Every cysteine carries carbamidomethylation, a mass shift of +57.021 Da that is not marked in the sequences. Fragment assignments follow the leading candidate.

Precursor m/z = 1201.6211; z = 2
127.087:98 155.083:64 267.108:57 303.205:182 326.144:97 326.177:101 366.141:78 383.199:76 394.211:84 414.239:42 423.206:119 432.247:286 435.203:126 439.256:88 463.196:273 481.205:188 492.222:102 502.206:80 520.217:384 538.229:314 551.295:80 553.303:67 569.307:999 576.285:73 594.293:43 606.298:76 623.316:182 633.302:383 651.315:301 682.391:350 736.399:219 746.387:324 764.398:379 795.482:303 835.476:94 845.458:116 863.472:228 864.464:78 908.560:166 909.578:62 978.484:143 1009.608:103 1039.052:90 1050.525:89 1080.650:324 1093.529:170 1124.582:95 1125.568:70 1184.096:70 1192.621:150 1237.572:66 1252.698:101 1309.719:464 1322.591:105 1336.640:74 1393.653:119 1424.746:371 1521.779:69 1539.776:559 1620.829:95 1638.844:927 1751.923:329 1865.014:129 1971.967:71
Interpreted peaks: 569.307 is y(5); 1638.844 is y(16); 1539.776 is y(15); 1309.719 is y(13); 520.217 is b(7)-H2O; 633.302 is b(8)-H2O; 764.398 is b(9); 1424.746 is y(14); 682.391 is y(6); 1751.923 is y(17); 746.387 is b(9)-H2O; 1080.650 is y(10); 538.229 is b(7); 795.482 is y(7); 651.315 is b(8); 432.247 is y(4); 863.472 is b(10); 736.399 is a(9); 481.205 is int(PGGGPD); 623.316 is a(8); 303.205 is y(3); 1093.529 is b(12); 908.560 is y(8); 1192.621 is parent-H2O²⁺; 978.484 is b(11); 1865.014 is y(18); 423.206 is b(6); 845.458 is b(10)-H2O; 1322.591 is b(15); 1009.608 is y(9); 1252.698 is y(12); 127.087 is a(2); 326.144 is b(5); 1124.582 is y(23)²⁺; 1620.829 is y(16)-H2O; 835.476 is a(10); 1039.052 is y(20)²⁺; 1050.525 is b(22)²⁺; 439.256 is int(PDLI); 551.295 is y(5)-H2O; 1521.779 is y(15)-H2O; 155.083 is b(2); 267.108 is int(HE); 414.239 is y(4)-H2O
Candidates:
* GPGGGPDLIVDDGGDATLLIHEGVK (confidence 0.99)
Calculated monoisotopic mass: 2401.2125 Da | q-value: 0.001 | Cleavage: one end was not made by the enzyme

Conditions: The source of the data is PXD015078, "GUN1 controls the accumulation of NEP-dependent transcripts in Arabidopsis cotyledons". Organism(s): Arabidopsis thaliana. Cleaved with trypsin. Data were collected on Q Exactive.